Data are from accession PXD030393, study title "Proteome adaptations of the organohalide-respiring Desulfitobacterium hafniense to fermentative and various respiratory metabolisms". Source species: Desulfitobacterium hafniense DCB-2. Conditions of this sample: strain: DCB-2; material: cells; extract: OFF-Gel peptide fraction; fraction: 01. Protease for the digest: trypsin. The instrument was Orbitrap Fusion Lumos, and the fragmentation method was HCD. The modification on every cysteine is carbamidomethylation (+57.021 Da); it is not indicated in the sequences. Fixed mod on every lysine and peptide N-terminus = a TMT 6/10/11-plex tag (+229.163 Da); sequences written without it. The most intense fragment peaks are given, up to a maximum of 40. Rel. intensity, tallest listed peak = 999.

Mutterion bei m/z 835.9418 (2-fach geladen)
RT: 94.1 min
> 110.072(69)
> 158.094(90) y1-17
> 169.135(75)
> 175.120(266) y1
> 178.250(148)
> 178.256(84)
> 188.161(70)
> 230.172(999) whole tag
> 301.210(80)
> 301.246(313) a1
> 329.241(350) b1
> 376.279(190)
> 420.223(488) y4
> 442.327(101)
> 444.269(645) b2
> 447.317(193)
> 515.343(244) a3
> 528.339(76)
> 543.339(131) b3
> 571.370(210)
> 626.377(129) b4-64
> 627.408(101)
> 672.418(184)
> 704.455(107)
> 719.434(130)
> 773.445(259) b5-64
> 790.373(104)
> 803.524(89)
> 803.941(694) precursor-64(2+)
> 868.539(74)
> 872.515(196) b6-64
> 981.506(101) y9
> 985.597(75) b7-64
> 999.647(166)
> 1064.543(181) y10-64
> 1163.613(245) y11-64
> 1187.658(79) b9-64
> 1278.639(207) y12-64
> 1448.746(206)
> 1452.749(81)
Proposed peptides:
1. VDVM[Oxidation]FVISDSSAR (99%)
Modifications: oxidation on M4 | Theoretical neutral mass: 1669.8548 Da | Backbone bonds with an ion: 6 of 12 | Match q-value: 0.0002 | Protein: Cobyrinic acid ac-diamide synthase (Dhaf_2794, B8FX99) | Species: Desulfitobacterium hafniense